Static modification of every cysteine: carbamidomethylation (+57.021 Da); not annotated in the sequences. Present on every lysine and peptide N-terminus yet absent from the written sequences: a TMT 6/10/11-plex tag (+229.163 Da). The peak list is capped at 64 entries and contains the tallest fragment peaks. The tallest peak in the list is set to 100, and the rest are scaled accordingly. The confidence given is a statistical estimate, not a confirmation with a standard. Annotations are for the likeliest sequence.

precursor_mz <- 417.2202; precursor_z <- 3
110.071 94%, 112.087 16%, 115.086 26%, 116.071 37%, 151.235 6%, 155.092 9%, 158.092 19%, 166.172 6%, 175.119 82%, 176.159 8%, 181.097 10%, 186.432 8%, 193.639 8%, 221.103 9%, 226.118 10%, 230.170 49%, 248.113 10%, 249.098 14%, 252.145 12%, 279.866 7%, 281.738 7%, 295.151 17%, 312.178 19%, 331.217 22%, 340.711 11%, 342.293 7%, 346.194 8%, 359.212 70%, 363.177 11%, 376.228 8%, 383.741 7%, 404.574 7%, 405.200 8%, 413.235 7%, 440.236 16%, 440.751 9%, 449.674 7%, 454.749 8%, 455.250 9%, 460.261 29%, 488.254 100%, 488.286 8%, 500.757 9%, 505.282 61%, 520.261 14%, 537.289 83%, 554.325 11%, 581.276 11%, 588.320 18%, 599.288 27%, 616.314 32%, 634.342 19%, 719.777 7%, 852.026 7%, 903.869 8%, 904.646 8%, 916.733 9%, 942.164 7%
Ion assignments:
y1 +R 175.119
y2 +H 312.178
y3 +Q 440.236
y4 +P 537.289
y5 +P 634.342
b1 +E 359.212
b2 +E 488.254
b3 +Q 616.314
y1-NH3 158.092
y2-NH3 295.151
y4-NH3 520.261
b3-NH3 599.288
a1 331.217
a2 460.261
a3 588.320
int. QP 226.118
int. PQH 363.177
immonium H 110.071
immonium R-NH3 112.087
cleaved tag 230.170
Leading candidate: EEQPPQHR
Confidence in the match: 0.99
Competing matches: none found
PTMs: only the fixed ones
Cleavages seen: 7 of 7
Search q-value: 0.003
Stretches of unproven order: none

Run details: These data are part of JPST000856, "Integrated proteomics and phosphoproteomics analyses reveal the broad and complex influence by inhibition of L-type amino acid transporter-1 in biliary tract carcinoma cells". The sample comes from Homo sapiens. Conditions of this sample: strain: KKU-213; material: biliary tract cancer cells; extract: whole proteome. Peptides were produced with trypsin as the protease. Instrument: Q Exactive.